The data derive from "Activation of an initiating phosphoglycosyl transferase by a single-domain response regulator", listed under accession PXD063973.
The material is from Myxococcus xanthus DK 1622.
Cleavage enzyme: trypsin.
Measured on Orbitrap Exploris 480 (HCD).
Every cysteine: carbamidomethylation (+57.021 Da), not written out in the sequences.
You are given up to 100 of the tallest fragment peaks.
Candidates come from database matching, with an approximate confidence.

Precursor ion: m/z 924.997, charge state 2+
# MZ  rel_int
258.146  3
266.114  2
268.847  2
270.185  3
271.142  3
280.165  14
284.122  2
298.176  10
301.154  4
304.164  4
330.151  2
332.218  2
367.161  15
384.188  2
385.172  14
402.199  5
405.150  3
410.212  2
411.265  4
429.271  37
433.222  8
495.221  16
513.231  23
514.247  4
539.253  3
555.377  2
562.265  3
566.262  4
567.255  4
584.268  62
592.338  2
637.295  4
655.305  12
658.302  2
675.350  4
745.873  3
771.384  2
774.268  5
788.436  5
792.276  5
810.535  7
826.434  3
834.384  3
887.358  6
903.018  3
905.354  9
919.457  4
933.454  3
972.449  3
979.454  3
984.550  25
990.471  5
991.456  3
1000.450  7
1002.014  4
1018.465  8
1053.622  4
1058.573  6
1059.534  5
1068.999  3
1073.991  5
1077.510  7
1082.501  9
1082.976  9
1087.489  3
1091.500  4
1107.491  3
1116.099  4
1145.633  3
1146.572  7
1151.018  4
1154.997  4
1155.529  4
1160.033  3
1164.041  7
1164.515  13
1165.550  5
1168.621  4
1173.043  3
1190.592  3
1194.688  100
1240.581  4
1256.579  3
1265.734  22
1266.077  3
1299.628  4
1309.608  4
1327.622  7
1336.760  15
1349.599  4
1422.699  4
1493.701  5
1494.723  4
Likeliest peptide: (pyro)-QTATQAAPLPVLLEGGGSR (99%)
PTMs: cyclisation to pyroglutamate on the N-terminus
Elemental formula: C80H133N23O27
Theoretical neutral mass: 1847.9741 Da
Protein: 2-oxoadipate dioxygenase/decarboxylase (MXAN_0331, Q1DFG8)
Residues whose order the peaks leave open: Q1-A3, P8-L9, P10-V11, G15-R19
Interpreted peaks: 433.22 = y5, 562.27 = y6, 675.35 = y7, 788.44 = y8, 984.55 = y10, 1194.69 = y12, 1265.73 = y13, 1336.76 = y14, 284.12 = b3, 385.17 = b4, 513.23 = b5, 584.27 = b6, 655.31 = b7, 266.11 = b3-H2O, 367.16 = b4-H2O, 495.22 = b5-H2O, 566.26 = b6-H2O, 637.30 = b7-H2O, 271.14 = QAA internal, 301.15 = ATQ internal, 402.20 = TATQ internal